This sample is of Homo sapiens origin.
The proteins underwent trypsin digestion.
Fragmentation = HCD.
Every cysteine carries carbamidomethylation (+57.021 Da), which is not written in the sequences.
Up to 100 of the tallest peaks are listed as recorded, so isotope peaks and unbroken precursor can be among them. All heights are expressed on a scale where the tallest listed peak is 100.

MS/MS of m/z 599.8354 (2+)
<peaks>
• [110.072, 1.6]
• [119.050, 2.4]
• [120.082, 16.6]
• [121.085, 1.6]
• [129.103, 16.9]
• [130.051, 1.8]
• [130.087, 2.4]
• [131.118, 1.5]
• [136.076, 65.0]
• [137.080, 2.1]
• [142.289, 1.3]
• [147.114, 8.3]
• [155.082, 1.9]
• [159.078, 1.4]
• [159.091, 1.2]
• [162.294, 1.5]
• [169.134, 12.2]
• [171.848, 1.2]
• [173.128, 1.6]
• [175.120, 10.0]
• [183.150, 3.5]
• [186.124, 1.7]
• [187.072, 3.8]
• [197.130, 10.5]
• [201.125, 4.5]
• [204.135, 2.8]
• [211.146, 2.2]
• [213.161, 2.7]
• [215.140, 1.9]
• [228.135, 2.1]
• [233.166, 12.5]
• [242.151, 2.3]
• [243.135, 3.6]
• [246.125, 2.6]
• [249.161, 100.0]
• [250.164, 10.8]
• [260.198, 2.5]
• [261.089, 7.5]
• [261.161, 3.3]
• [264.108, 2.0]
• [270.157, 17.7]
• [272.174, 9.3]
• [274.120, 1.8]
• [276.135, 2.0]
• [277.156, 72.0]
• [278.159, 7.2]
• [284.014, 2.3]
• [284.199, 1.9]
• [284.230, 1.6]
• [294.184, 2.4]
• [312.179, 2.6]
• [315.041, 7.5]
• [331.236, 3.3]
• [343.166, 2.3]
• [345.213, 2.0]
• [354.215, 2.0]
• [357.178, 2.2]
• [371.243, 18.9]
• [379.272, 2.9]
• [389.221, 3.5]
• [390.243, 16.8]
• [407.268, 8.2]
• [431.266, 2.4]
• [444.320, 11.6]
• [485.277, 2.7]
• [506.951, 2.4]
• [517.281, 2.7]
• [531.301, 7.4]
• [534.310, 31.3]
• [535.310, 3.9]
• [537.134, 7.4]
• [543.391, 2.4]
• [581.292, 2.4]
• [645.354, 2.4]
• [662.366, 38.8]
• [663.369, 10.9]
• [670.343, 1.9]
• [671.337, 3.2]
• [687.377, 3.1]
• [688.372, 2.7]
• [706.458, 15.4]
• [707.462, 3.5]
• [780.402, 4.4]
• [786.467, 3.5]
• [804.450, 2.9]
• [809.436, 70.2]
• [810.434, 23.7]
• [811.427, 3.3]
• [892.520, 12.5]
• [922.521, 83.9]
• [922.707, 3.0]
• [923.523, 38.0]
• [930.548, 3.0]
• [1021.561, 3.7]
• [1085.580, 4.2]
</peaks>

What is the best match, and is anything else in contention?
{"LYLFQYPVR": "99%"}

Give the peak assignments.
| m/z | ion |
|---|---|
| 120.082 | F immonium |
| 121.085 | F immonium 13C |
| 136.076 | Y immonium |
| 137.080 | Y immonium 13C |
| 169.134 | int PV-CO |
| 175.120 | y(1) |
| 197.130 | int PV |
| 233.166 | int LF-CO |
| 249.161 | a(2) |
| 250.164 | a(2) 13C |
| 261.161 | int LF |
| 276.135 | int FQ |
| 277.156 | b(2) |
| 278.159 | b(2) 13C |
| 354.215 | y(3)-NH3 |
| 371.243 | y(3) |
| 389.221 | int LFQ |
| 390.243 | b(3) |
| 517.281 | y(4)-NH3 |
| 534.310 | y(4) |
| 535.310 | y(4) 13C |
| 662.366 | y(5) |
| 663.369 | y(5) 13C |
| 809.436 | y(6) |
| 810.434 | y(6) 13C |
| 922.521 | y(7) |
| 923.523 | y(7) 13C |
| 1085.580 | y(8) |

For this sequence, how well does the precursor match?
Expected m/z 599.8346; deviation +1.3 ppm.